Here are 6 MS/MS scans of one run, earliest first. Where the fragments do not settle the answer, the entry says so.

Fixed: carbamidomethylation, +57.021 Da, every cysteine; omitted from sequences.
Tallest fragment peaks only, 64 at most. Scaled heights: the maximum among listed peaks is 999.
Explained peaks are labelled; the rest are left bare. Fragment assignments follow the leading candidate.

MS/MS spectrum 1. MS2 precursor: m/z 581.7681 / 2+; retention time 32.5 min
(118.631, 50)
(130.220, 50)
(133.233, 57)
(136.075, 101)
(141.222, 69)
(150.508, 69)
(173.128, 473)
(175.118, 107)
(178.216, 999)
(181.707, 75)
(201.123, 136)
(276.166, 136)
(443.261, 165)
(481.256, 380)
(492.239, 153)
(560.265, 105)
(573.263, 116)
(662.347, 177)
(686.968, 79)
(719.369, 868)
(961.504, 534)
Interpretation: no reliable match

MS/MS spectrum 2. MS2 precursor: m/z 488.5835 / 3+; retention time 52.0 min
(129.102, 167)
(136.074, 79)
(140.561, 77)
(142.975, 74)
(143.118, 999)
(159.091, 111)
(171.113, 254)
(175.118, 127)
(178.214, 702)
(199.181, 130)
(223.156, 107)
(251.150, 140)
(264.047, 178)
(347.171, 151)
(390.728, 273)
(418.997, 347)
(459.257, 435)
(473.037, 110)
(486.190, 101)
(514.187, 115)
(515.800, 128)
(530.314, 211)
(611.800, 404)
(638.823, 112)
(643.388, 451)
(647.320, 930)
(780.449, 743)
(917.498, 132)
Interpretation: no reliable match

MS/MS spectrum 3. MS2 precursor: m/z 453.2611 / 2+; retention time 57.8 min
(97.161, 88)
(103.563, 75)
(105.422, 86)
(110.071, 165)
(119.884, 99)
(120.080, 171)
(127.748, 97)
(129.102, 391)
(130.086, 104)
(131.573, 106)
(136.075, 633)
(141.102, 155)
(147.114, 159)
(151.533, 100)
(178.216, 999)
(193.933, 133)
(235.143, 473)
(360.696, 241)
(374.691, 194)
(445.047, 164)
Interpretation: no confident match

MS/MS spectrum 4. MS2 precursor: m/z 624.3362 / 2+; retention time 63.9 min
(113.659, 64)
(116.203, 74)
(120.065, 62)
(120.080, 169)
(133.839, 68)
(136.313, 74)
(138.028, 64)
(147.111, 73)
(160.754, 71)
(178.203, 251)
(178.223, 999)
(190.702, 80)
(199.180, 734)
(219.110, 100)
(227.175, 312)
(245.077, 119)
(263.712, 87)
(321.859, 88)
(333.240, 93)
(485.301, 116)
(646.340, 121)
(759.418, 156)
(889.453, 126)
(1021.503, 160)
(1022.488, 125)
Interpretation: no peptide assigned

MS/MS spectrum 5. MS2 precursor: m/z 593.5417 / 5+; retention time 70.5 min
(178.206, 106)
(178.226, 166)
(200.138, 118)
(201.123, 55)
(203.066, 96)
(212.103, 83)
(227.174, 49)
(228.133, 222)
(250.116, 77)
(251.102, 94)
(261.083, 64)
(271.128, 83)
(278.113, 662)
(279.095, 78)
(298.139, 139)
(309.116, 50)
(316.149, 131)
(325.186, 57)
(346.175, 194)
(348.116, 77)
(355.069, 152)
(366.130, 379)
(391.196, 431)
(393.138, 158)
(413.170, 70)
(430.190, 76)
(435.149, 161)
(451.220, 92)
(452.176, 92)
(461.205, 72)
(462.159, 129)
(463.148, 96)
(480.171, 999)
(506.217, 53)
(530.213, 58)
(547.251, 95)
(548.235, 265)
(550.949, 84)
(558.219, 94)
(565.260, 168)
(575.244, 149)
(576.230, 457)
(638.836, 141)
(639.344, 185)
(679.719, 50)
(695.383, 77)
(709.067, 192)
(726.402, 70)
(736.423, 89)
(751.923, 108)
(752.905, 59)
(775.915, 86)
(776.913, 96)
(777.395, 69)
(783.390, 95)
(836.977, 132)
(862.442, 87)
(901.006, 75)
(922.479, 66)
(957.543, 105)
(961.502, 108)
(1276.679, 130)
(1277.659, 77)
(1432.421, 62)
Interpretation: none found

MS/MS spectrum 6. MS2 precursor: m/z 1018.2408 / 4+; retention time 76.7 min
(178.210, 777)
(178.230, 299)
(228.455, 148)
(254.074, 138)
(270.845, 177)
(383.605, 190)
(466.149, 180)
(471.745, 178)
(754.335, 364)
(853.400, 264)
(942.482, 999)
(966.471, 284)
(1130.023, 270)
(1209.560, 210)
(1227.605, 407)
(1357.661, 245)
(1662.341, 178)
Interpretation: not identified

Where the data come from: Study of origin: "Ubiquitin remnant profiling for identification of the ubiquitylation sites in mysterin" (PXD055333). The sample was prepared from Homo sapiens. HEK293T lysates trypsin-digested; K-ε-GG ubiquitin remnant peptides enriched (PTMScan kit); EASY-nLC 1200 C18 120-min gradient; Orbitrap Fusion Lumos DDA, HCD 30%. Sample conditions: strain: HEK293T; material: cells; genotype: mysterin RING finger and RZ finger mutant (H4014N/H4509A) overexpression; extract: K-ε-GG ubiquitin remnant peptide enrichment. Protein digestion was performed with trypsin. Run on Orbitrap Fusion Lumos, fragmented with HCD.